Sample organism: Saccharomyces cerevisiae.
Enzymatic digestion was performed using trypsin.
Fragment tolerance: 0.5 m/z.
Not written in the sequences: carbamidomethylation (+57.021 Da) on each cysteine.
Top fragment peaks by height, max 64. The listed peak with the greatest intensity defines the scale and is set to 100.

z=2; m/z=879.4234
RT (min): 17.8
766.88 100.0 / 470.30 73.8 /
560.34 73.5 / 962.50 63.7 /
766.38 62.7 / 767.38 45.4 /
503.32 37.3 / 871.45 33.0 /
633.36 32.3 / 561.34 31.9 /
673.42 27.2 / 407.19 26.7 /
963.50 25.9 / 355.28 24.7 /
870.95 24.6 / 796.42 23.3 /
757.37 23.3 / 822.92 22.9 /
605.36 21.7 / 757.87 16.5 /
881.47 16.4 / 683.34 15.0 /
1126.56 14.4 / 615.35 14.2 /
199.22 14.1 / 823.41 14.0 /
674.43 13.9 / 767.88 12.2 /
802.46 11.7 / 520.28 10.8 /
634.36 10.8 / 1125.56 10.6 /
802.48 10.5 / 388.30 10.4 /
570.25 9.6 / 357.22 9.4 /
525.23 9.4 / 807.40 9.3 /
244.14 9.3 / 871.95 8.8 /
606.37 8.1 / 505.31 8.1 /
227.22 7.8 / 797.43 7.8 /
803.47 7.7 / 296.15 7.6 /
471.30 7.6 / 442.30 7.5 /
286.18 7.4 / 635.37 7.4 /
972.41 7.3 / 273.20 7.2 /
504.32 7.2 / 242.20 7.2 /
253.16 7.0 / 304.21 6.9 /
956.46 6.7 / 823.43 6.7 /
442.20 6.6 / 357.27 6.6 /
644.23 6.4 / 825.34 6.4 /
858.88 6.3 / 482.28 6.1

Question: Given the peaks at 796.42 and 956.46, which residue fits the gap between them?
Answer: Measured gap 160.04 versus residue mass 160.03: a match to cysteine (C) with carbamidomethylation.

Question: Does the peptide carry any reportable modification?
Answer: Negative.

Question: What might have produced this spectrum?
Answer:
#1 IIQDYYCELGDLQK - firm, 99%

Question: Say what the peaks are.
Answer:
470.30,b4
560.34,y5
962.50,y8
766.38,y12^2
503.32,y4
633.36,b5
561.34,y5 iso1
673.42,y6
963.50,y8 iso1
355.28,b3
796.42,b6
757.37,y12-18^2
822.92,y13^2
605.36,a5
615.35,b5-18
199.22,a2
674.43,y6 iso1
802.46,y7
634.36,b5 iso1
1125.56,y9
388.30,y3
227.22,b2
797.43,b6 iso1
471.30,b4 iso1
442.30,a4
504.32,y4 iso1
956.46,b7

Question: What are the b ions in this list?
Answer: b2, b3, b4, b5, b6 and b7.